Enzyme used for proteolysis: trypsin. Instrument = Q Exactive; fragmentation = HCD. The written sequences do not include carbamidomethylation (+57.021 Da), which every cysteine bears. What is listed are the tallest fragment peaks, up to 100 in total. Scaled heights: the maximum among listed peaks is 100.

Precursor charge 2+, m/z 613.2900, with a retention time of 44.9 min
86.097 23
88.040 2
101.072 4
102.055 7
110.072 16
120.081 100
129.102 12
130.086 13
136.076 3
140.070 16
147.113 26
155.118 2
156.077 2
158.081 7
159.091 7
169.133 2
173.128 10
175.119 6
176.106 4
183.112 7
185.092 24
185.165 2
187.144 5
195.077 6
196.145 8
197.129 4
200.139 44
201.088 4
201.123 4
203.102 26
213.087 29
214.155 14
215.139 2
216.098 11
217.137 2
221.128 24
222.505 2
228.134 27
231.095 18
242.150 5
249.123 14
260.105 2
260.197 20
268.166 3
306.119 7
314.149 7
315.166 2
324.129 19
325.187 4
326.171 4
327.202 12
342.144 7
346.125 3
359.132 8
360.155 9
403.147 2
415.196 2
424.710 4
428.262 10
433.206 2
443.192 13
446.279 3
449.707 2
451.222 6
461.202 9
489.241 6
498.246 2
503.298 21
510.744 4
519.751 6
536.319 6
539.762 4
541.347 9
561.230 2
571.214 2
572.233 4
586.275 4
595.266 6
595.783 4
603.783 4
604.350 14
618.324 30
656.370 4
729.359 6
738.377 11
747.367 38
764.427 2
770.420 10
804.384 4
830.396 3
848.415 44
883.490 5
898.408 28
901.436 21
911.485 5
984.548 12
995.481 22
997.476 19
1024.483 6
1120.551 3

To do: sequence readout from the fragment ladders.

Charge 2+ and m/z 613.2900 put the neutral mass of the precursor at 1224.565 Da.

y fragments, read from the C-terminus, starting with one water and one proton (19.018):
y1 147.113: +128.095 = K
y2 260.197: +113.084 = L/I
y3 446.279: +186.082 = W
y4 503.298: +57.019 = G
y5 618.324: +115.026 = D
y6 747.367: +129.043 = E
y7 848.415: +101.048 = T
y8 995.481: +147.066 = F
Step from the final y ion to the whole peptide (MH+): 230.09 = a gap that could be E + T, or M + V

That gives [230.09 Da]FTEDGWLK; these steps do not settle the rest. L stands for leucine or isoleucine, which have the same mass.

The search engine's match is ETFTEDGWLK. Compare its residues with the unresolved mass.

230.09 = ET (calculated 230.090)
Its calculated mass is 1224.566 Da, and the precursor gives 1224.565.

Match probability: 99%
Peak annotations:
86.097 → imm L/I
88.040 → imm D
102.055 → a1+
120.081 → imm F
129.102 → y1-H2O+
130.086 → y1-NH3+
147.113 → y1+
159.091 → imm W
203.102 → a2+
213.087 → b2-H2O+
221.128 → int TF-CO
231.095 → b2+
249.123 → int TF
260.197 → y2+
346.125 → int TED
360.155 → b3-H2O+
403.147 → int TEDG
424.710 → y7++
428.262 → y3-H2O+
446.279 → y3+
461.202 → b4-H2O+
489.241 → y8-H2O++
498.246 → y8++
503.298 → y4+
539.762 → y9-H2O++
618.324 → y5+
729.359 → y6-H2O+
747.367 → y6+
830.396 → y7-H2O+
848.415 → y7+
995.481 → y8+
Looks chimeric with: NLVCSDLFTR [z=2] - y1+ 175.119, b2+ 228.134, b3+ 327.202, y4+ 536.319, y6+ 738.377, y7+ 898.408, y8+ 997.476